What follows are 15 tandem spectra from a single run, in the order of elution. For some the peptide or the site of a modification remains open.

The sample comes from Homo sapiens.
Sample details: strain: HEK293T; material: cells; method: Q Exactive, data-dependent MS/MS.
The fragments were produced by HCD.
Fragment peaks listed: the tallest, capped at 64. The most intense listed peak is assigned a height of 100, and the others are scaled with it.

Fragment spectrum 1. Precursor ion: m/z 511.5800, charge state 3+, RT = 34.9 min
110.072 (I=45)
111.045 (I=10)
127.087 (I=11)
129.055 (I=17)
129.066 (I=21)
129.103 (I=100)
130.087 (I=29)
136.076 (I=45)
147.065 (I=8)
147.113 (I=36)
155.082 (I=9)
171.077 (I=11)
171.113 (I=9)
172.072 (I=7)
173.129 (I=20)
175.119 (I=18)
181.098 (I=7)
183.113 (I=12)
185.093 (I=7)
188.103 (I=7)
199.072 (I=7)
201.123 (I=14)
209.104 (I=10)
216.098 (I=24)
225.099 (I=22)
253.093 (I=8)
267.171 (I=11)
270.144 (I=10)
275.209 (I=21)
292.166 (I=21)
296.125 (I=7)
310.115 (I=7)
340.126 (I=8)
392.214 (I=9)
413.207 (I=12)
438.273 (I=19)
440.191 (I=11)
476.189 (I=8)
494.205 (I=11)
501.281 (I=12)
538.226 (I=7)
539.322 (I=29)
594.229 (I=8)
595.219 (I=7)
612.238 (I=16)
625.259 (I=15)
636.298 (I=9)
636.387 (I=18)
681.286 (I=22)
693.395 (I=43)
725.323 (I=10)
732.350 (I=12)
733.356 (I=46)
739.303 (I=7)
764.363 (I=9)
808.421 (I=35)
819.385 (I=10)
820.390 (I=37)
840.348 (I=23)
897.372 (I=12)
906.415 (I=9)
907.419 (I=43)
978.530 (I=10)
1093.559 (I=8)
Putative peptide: TNSHDGLDGPTYKK
Assignment confidence: fairly high, 90%
Next best: nothing close
Elemental formula: C65H101N19O24 | Intensity explained: 50%
Labelled peaks: 147.113 y1 +K; 275.209 y2 +K; 438.273 y3 +Y; 539.322 y4 +T; 693.395 y6 +GP; 808.421 y7 +D; 978.530 y9 +GL; 1093.559 y10 +D; 216.098 b2 +TN; 440.191 b4 +SH; 612.238 b6 +DG; 725.323 b7 +L; 840.348 b8 +D; 897.372 b9 +G; 129.103 y1-H2O; 130.087 y1-NH3; 199.072 b2-NH3; 594.229 b6-H2O; 595.219 b6-NH3; 188.103 a2; 310.115 int. HDG; 340.126 int. SHD; 110.072 imm. H; 136.076 imm. Y

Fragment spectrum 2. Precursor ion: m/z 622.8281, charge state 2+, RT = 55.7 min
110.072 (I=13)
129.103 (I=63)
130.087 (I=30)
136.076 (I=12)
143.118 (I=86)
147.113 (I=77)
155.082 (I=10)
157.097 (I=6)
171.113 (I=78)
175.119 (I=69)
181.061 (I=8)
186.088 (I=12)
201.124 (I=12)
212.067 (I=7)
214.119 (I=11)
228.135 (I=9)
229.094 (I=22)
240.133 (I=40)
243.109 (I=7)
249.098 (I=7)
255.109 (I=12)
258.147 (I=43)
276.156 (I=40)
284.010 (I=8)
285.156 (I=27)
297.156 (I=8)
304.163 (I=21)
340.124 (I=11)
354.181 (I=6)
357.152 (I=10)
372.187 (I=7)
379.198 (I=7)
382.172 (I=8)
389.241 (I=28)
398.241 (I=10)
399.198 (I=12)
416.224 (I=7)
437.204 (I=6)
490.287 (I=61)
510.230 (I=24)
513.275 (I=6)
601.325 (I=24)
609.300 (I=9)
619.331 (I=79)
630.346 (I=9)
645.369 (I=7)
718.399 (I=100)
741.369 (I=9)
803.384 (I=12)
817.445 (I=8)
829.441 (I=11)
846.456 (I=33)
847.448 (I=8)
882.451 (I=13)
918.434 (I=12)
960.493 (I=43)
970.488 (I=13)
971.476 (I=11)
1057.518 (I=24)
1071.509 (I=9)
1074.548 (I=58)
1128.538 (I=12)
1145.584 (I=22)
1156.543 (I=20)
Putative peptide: VANNQVETLEK
Assignment confidence: high, 99%
Next best: nothing close
Elemental formula: C52H89N15O20 | Intensity explained: 70%
Labelled peaks: 147.113 y1 +K; 276.156 y2 +E; 389.241 y3 +L; 490.287 y4 +T; 619.331 y5 +E; 718.399 y6 +V; 846.456 y7 +Q; 960.493 y8 +N; 1074.548 y9 +N; 1145.584 y10 +A; 171.113 b2 +VA; 285.156 b3 +N; 399.198 b4 +N; 129.103 y1-H2O; 130.087 y1-NH3; 258.147 y2-H2O; 601.325 y5-H2O; 829.441 y7-NH3; 1057.518 y9-NH3; 382.172 b4-NH3; 510.230 b5-NH3; 609.300 b6-NH3; 143.118 a2; 186.088 int. AN; 228.135 int. QV; 229.094 int. NN; 243.109 int. NQ; 357.152 int. NNQ

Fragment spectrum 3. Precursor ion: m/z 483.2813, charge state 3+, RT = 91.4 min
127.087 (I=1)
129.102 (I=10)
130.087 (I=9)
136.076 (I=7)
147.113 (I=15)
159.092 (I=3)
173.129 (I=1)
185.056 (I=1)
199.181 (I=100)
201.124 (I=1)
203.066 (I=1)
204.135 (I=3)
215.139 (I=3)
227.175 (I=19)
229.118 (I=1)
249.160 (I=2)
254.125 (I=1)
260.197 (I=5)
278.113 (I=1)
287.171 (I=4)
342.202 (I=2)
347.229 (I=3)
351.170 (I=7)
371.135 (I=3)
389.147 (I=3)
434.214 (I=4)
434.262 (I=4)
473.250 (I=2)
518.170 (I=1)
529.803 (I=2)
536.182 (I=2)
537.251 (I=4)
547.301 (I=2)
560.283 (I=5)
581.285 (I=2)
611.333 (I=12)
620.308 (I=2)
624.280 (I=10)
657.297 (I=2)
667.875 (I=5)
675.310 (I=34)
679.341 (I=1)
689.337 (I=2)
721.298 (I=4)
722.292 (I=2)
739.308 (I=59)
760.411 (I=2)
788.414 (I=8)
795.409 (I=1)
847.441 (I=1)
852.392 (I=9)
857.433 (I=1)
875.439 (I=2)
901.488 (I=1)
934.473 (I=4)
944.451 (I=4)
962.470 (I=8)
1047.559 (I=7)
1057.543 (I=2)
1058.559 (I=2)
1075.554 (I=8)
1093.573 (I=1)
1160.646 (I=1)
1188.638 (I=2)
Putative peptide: LLYNRPGTVSSLK
Assignment confidence: fairly high, 90%
Next best: nothing close
Elemental formula: C65H110N18O19 | Intensity explained: 47%
Labelled peaks: 147.113 y1 +K; 260.197 y2 +L; 347.229 y3 +S; 434.262 y4 +S; 529.803 y10^2; 611.333 y11^2 +Y; 667.875 y12^2 +L; 227.175 b2 +LL; 1188.638 b11; 129.102 y1-H2O; 130.087 y1-NH3; 199.181 a2; 1160.646 a11; 173.129 int. TV-CO; 201.124 int. TV; 278.113 int. YN; 434.214 int. YNR; 547.301 int. LYNR; 136.076 imm. Y

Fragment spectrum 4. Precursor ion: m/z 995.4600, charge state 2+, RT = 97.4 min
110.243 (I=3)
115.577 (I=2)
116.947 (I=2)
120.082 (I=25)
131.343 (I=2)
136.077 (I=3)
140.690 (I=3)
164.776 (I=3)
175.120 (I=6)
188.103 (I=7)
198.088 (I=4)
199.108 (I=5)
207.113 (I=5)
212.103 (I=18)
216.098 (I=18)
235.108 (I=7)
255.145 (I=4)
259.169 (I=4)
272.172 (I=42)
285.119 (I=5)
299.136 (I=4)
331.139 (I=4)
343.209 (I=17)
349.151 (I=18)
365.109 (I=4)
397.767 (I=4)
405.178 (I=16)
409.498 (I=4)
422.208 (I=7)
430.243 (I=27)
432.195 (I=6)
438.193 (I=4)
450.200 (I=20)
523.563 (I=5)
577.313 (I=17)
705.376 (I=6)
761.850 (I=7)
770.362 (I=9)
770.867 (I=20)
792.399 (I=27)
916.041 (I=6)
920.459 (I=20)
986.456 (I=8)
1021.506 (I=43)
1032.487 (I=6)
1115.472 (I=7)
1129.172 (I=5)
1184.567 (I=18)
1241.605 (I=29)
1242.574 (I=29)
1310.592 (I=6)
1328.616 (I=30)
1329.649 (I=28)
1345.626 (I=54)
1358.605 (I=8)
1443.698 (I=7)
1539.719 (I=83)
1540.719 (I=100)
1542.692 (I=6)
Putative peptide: FSNTPNSGYTQSQFSAPR at M+1
Assignment confidence: fairly high, 90%
Next best: nothing close
Elemental formula: C86H125N25O30 | Intensity explained: 75%
Labelled peaks: 175.120 y1 +R; 272.172 y2 +P; 343.209 y3 +A; 430.243 y4 +S; 577.313 y5 +F; 705.376 y6 +Q; 792.399 y7 +S; 920.459 y8 +Q; 1021.506 y9 +T; 1184.567 y10 +Y; 1241.605 y11 +G; 1328.616 y12 +S; 1539.719 y14 +PN; 770.362 y14^2; 235.108 b2 +FS; 349.151 b3 +N; 450.200 b4 +T; 255.145 y2-NH3; 1310.592 y12-H2O; 761.850 y14-NH3^2; 331.139 b3-H2O; 432.195 b4-H2O; 207.113 a2; 986.456 parent-NH3^2; 188.103 int. NT-CO; 198.088 int. NT-H2O; 199.108 int. TP; 212.103 int. PN; 216.098 int. NT; 299.136 int. PNS; 120.082 imm. F; 136.077 imm. Y; 770.867 y14^2 isotope; 1540.719 y14 isotope

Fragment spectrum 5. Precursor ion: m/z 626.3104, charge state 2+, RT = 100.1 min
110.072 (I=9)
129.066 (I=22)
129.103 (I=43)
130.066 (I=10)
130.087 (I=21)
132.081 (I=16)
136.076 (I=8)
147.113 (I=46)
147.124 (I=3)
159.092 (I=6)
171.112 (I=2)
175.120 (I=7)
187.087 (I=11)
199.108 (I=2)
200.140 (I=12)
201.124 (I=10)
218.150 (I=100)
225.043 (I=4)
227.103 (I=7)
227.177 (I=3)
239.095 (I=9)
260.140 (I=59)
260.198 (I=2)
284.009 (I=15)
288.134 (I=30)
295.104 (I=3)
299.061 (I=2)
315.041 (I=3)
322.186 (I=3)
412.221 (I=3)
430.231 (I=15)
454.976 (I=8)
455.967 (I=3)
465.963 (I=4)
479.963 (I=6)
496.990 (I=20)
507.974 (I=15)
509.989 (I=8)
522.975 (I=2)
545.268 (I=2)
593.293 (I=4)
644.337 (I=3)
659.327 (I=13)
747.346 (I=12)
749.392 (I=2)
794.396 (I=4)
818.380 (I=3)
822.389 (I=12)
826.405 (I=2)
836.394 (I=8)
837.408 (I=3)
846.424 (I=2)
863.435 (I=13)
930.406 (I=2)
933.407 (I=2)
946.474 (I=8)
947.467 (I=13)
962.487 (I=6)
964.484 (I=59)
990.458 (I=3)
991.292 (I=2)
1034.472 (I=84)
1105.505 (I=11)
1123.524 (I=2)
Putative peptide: TWTNRYPDAK
Assignment confidence: high, 99%
Next best: nothing close
Elemental formula: C56H82N16O17 | Intensity explained: 69%
Labelled peaks: 147.113 y1 +K; 218.150 y2 +A; 430.231 y4 +PD; 593.293 y5 +Y; 749.392 y6 +R; 863.435 y7 +N; 964.484 y8 +T; 288.134 b2 +TW; 659.327 b5 +TNR; 822.389 b6 +Y; 1034.472 b8 +PD; 1105.505 b9 +A; 129.103 y1-H2O; 130.087 y1-NH3; 200.140 y2-H2O; 201.124 y2-NH3; 412.221 y4-H2O; 946.474 y8-H2O; 947.467 y8-NH3; 260.140 a2; 794.396 a6; 136.076 imm. Y; 159.092 imm. W

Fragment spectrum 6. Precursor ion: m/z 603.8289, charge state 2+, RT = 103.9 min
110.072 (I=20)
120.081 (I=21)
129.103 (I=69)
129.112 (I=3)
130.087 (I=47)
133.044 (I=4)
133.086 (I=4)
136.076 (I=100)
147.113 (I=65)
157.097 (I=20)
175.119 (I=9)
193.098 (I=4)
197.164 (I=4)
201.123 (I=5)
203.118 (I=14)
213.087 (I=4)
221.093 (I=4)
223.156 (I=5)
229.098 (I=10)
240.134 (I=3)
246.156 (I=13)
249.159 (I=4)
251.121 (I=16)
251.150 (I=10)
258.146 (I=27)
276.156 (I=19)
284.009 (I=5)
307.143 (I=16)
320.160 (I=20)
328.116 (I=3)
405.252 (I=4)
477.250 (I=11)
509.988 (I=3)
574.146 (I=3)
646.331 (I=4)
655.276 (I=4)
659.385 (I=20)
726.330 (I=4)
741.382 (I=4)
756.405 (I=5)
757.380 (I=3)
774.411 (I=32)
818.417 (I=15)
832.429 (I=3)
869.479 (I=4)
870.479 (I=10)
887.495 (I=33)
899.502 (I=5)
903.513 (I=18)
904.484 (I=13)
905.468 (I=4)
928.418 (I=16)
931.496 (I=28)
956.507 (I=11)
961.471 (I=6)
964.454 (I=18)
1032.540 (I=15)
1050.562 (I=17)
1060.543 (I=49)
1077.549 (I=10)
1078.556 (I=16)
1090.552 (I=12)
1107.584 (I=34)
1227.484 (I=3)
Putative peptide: VGYLDRNLEK
Assignment confidence: high, 99%
Next best: nothing close
Elemental formula: C53H87N15O17 | Intensity explained: 65%
Labelled peaks: 147.113 y1 +K; 276.156 y2 +E; 659.385 y5 +RNL; 774.411 y6 +D; 887.495 y7 +L; 1050.562 y8 +Y; 1107.584 y9 +G; 157.097 b2 +VG; 320.160 b3 +Y; 818.417 b7; 931.496 b8 +L; 1060.543 b9 +E; 130.087 y1-NH3; 258.146 y2-H2O; 756.405 y6-H2O; 757.380 y6-NH3; 869.479 y7-H2O; 1032.540 y8-H2O; 1090.552 y9-NH3; 129.103 a2; 193.098 int. GY-CO; 221.093 int. GY; 136.076 imm. Y

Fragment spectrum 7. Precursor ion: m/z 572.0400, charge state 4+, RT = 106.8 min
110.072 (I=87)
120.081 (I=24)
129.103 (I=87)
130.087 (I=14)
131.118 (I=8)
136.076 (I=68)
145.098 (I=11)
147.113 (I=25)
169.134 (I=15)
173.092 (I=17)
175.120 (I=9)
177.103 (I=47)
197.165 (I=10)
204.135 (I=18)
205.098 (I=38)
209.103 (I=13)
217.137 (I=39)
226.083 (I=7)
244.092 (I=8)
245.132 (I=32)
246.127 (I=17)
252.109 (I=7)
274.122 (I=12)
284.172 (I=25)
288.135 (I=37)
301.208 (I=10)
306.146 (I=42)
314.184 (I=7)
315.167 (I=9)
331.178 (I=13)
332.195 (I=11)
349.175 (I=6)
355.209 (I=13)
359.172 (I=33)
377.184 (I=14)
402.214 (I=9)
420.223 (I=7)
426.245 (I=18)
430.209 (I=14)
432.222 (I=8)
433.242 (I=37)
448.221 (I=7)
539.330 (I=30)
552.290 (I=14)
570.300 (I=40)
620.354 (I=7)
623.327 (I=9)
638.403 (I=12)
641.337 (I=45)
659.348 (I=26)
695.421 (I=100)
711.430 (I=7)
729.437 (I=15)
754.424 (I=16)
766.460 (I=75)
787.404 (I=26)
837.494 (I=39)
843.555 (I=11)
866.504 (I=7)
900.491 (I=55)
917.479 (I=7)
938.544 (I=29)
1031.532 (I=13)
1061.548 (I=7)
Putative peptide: KLC[+57.0215]LTLHN[+0.9840]NEGSYLAHTQGK
Assignment confidence: low, 50%
Next best: KLC[+57.0215]LTLHNN[+0.9840]EGSYLAHTQGK - low, 50%
Labelled peaks, taking the likeliest candidate: 147.113 y1 +K; 204.135 y2 +G; 332.195 y3 +Q; 433.242 y4 +T; 570.300 y5 +H; 641.337 y6 +A; 754.424 y7 +L; 917.479 y8 +Y; 1061.548 y10 +GS; 402.214 b3 +KLC[+57.0215]; 729.437 b6 +LTL; 866.504 b7 +H; 129.103 y1-H2O; 130.087 y1-NH3; 314.184 y3-H2O; 315.167 y3-NH3; 552.290 y5-H2O; 623.327 y6-H2O; 711.430 b6-H2O; 110.072 imm. H; 136.076 imm. Y
Another precursor seems to contribute: GFTAAGVLAAHK [z=2] - 205.098 b2; 284.172 y2; 306.146 b3; 355.209 y3; 377.184 b4; 426.245 y4; 448.221 b5; 539.330 y5; 638.403 y6; 695.421 y7; 766.460 y8; 837.494 y9; 938.544 y10

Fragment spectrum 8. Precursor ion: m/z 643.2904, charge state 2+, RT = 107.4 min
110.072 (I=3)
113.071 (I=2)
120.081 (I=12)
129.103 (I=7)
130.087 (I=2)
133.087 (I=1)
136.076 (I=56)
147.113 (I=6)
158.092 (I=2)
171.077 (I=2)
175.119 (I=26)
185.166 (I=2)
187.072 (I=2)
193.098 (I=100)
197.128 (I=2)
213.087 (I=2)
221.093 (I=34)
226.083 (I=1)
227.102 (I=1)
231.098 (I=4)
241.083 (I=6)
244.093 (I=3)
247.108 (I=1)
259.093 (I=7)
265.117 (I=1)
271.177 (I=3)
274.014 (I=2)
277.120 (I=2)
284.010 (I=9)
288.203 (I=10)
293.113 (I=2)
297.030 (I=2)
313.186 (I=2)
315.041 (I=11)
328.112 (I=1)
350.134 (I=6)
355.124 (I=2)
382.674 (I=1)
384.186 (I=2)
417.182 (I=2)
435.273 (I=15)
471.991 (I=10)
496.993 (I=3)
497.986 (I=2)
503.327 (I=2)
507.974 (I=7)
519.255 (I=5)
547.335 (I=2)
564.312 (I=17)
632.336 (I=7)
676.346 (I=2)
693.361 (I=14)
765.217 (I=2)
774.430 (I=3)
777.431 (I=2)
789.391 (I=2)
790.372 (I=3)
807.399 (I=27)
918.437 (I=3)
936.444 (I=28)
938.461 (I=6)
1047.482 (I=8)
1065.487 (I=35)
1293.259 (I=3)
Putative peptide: GYEENEEFLR
Assignment confidence: high, 99%
Next best: nothing close
Elemental formula: C56H80N14O21 | Intensity explained: 77%
Labelled peaks: 175.119 y1 +R; 288.203 y2 +L; 435.273 y3 +F; 564.312 y4 +E; 693.361 y5 +E; 807.399 y6 +N; 936.444 y7 +E; 1065.487 y8 +E; 221.093 b2 +GY; 350.134 b3 +E; 158.092 y1-NH3; 271.177 y2-NH3; 789.391 y6-H2O; 790.372 y6-NH3; 918.437 y7-H2O; 1047.482 y8-H2O; 193.098 a2; 226.083 int. EN-H2O; 231.098 int. EE-CO; 241.083 int. EE-H2O; 244.093 int. EN; 259.093 int. EE; 265.117 int. YE-CO; 277.120 int. EF; 293.113 int. YE; 120.081 imm. F; 136.076 imm. Y

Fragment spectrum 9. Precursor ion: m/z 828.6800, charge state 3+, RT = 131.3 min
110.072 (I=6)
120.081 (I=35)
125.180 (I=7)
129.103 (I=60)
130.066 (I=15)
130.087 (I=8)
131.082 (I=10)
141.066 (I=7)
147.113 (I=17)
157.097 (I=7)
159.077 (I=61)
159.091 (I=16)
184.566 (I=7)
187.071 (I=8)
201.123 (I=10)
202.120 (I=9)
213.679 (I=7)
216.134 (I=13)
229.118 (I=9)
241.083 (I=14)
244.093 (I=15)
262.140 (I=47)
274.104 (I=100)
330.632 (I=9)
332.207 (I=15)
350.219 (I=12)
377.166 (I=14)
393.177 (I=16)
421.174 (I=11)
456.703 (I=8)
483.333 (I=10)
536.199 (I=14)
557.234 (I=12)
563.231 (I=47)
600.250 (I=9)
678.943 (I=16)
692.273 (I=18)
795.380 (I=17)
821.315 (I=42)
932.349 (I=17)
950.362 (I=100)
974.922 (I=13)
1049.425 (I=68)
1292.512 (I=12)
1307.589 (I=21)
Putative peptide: TGDFDSKPSWADQVEEEGEDDK
Assignment confidence: high, 99%
Next best: nothing close
Elemental formula: C104H150N26O45 | Intensity explained: 81%
Labelled peaks: 147.113 y1 +K; 262.140 y2 +D; 377.166 y3 +D; 563.231 y5 +GE; 692.273 y6 +E; 821.315 y7 +E; 950.362 y8 +E; 1049.425 y9 +V; 1292.512 y11 +DQ; 974.922 y17^2; 159.077 b2 +TG; 274.104 b3 +D; 421.174 b4 +F; 536.199 b5 +D; 129.103 y1-H2O; 130.087 y1-NH3; 932.349 y8-H2O; 141.066 b2-H2O; 131.082 a2; 393.177 a4; 187.071 int. AD; 201.123 int. VE-CO; 216.134 int. SK; 229.118 int. VE; 244.093 int. DQ; 557.234 int. PSWAD; 120.081 imm. F; 159.091 imm. W

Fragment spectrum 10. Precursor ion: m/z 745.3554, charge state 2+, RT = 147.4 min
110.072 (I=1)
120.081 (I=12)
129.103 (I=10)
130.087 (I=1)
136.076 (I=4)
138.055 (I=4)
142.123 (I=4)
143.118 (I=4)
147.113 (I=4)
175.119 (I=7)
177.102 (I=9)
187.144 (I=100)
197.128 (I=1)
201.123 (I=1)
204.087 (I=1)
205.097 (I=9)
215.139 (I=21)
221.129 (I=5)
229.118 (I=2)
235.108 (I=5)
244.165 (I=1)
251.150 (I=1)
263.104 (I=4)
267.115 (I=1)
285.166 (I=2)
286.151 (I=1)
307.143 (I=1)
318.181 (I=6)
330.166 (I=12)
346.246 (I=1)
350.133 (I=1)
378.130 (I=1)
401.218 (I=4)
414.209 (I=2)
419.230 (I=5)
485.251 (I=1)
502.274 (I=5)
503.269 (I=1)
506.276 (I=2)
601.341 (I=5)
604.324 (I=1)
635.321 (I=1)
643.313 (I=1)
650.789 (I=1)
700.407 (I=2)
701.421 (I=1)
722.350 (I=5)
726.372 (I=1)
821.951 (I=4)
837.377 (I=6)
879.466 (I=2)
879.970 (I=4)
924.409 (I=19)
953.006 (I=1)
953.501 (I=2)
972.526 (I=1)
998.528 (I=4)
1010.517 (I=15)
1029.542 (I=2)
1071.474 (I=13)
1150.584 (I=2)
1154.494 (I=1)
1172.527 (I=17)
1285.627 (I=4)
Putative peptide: GFITFSDSEC[+57.0215]AKK
Assignment confidence: high, 99%
Next best: nothing close
Elemental formula: C65H100N16O22S | Intensity explained: 35%
Labelled peaks: 147.113 y1 +K; 346.246 y3 +AK; 506.276 y4 +C[+57.0215]; 635.321 y5 +E; 722.350 y6 +S; 837.377 y7 +D; 924.409 y8 +S; 1071.474 y9 +F; 1172.527 y10 +T; 1285.627 y11 +I; 643.313 y11^2; 205.097 b2 +GF; 318.181 b3 +I; 419.230 b4 +T; 129.103 y1-H2O; 130.087 y1-NH3; 401.218 b4-H2O; 177.102 a2; 350.133 int. FSD; 120.081 imm. F

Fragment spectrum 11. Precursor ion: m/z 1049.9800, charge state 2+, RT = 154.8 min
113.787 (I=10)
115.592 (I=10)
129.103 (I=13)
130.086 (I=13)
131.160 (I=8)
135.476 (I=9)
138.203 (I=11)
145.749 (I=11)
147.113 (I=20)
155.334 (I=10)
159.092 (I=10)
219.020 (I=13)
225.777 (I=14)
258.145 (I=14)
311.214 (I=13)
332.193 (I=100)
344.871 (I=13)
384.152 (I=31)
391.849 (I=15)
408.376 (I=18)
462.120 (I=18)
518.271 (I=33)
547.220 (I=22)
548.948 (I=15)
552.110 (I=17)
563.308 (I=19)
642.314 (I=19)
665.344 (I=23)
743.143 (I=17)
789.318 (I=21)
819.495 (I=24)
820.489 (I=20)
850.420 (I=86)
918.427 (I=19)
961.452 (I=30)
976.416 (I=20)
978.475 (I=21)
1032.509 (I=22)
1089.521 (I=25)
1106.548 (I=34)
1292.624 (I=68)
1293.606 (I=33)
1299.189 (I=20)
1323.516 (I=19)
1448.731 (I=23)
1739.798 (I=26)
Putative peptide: QSQGYNQWQQGQFWGQK at M+1
Assignment confidence: fairly high, 85%
Next best: nothing close
Elemental formula: C94H128N28O28 | Intensity explained: 54%
Labelled peaks: 147.113 y1 +K; 332.193 y3 +GQ; 518.271 y4 +W; 665.344 y5 +F; 850.420 y7 +GQ; 978.475 y8 +Q; 1106.548 y9 +Q; 1292.624 y10 +W; 129.103 y1-H2O; 130.086 y1-NH3; 258.145 y2-NH3; 961.452 y8-NH3; 1089.521 y9-NH3; 384.152 b4-NH3; 547.220 b5-NH3; 789.318 b7-NH3; 159.092 imm. W

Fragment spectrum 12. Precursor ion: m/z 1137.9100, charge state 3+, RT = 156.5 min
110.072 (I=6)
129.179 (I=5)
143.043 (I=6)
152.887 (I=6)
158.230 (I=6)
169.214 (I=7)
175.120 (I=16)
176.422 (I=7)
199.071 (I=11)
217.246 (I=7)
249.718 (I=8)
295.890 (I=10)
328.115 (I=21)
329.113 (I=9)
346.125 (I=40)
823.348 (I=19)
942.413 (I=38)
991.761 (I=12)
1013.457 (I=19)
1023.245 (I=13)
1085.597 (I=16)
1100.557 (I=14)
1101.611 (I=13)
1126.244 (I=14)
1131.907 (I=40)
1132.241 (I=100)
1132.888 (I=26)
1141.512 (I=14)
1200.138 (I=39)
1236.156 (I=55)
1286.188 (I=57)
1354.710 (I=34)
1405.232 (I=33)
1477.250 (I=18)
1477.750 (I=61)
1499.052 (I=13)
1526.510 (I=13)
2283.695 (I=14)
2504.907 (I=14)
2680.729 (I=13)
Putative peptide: DTELGSTHTAGATSSLTPSRGPVSPSVSFQPLAR
Assignment confidence: fairly high, 90%
Next best: nothing close
Elemental formula: C145H235N43O52 | Intensity explained: 69%
Labelled peaks: 175.120 y1 +R; 1101.611 y10; 1085.597 y21^2; 1200.138 y24^2 +GAT; 1286.188 y26^2 +TA; 1354.710 y27^2 +H; 1405.232 y28^2 +T; 1477.250 y30^2 +GS; 346.125 b3 +DTE; 942.413 b9; 1013.457 b10 +A; 1141.512 b12 +GA; 199.071 b2-H2O; 328.115 b3-H2O; 823.348 b8-H2O; 1131.907 parent-H2O^3; 1132.241 parent-NH3^3; 110.072 imm. H; 1477.750 y30^2 isotope

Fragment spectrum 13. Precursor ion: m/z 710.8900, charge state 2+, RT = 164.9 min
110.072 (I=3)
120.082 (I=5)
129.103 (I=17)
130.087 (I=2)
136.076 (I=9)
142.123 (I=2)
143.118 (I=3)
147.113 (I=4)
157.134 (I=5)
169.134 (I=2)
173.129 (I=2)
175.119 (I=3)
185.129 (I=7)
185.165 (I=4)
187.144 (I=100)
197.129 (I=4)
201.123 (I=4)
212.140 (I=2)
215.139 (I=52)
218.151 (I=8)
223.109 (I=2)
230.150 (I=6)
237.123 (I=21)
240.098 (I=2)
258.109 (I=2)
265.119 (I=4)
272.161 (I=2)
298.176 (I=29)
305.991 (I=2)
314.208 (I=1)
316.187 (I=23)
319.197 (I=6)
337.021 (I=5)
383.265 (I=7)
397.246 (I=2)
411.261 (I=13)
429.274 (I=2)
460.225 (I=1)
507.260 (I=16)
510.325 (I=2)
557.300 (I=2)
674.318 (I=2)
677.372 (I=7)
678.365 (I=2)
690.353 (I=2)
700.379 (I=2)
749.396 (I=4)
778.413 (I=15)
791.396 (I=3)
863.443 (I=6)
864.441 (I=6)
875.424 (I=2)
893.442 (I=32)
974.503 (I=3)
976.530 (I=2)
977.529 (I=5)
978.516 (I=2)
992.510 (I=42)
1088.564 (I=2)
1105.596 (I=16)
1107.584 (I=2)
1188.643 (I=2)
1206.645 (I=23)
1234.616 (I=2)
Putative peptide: TLTIVDTGIGMTKA
Assignment confidence: low, 50%
Next best: TLTLVDTGIGMTKA - low, 50%
Labelled peaks, taking the likeliest candidate: 218.151 y2 +KA; 319.197 y3 +T; 507.260 y5 +GM; 677.372 y7 +GI; 778.413 y8 +T; 893.442 y9 +D; 992.510 y10 +V; 1105.596 y11 +I; 1206.645 y12 +T; 215.139 b2 +TL; 316.187 b3 +T; 429.274 b4 +I; 201.123 y2-NH3; 875.424 y9-H2O; 974.503 y10-H2O; 1088.564 y11-NH3; 197.129 b2-H2O; 298.176 b3-H2O; 411.261 b4-H2O; 510.325 b5-H2O; 187.144 a2; 212.140 int. TK-H2O; 230.150 int. TK; 272.161 int. TGI; 314.208 int. TIV

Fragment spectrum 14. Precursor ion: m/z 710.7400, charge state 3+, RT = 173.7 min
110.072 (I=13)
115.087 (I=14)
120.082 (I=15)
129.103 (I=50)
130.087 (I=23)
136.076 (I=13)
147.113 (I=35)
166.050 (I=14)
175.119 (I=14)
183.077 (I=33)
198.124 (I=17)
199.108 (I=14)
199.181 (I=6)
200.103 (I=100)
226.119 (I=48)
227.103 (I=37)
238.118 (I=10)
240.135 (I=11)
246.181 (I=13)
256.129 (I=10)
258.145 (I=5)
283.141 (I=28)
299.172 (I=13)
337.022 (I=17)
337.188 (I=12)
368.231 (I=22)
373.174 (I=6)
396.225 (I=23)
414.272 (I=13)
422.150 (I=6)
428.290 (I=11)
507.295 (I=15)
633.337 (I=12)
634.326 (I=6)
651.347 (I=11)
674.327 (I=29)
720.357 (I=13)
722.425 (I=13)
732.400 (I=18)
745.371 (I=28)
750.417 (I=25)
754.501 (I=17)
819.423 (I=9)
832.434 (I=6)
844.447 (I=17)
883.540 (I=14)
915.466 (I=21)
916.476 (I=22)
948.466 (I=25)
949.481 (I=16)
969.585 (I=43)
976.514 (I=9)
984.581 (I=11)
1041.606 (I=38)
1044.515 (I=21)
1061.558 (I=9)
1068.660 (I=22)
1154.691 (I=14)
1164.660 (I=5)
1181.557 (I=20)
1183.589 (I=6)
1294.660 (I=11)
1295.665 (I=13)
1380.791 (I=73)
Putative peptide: PQGLGPTVPELGTEGLRPLAK
Assignment confidence: high, 99%
Next best: nothing close
Elemental formula: C95H160N26O29 | Intensity explained: 44%
Labelled peaks: 147.113 y1 +K; 428.290 y4 +PLA; 754.501 y7 +GLR; 883.540 y8 +E; 984.581 y9 +T; 1041.606 y10 +G; 1154.691 y11 +L; 1380.791 y13 +PE; 226.119 b2 +PQ; 283.141 b3 +G; 396.225 b4 +L; 651.347 b7 +GPT; 750.417 b8 +V; 976.514 b10 +PE; 129.103 y1-H2O; 130.087 y1-NH3; 633.337 b7-H2O; 634.326 b7-NH3; 732.400 b8-H2O; 198.124 a2; 368.231 a4; 722.425 a8; 238.118 int. GPT-H2O; 256.129 int. GPT; 299.172 int. QGL

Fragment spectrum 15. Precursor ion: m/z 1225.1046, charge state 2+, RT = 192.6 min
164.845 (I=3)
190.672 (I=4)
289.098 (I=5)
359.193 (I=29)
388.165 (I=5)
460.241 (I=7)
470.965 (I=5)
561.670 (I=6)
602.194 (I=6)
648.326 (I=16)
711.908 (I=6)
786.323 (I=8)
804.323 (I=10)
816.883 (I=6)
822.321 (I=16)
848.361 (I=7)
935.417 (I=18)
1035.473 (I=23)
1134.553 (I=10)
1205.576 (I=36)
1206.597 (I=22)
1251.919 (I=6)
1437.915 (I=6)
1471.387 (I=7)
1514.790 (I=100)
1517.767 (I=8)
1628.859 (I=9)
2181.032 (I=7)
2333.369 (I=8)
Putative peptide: AISSSSC[+57.0215]ELPLVAVC[+57.0215]QVTSTPDK
Assignment confidence: fairly high, 90%
Next best: nothing close
Elemental formula: C102H173N27O38S2 | Intensity explained: 69%
Labelled peaks: 460.241 y4; 648.326 y6 +TS; 1035.473 y9 +C[+57.0215]QV; 1134.553 y10 +V; 1205.576 y11 +A; 1514.790 y14 +PLV; 359.193 b4; 822.321 b8; 935.417 b9 +L; 804.323 b8-H2O; 289.098 int. C[+57.0215]Q; 388.165 int. VC[+57.0215]Q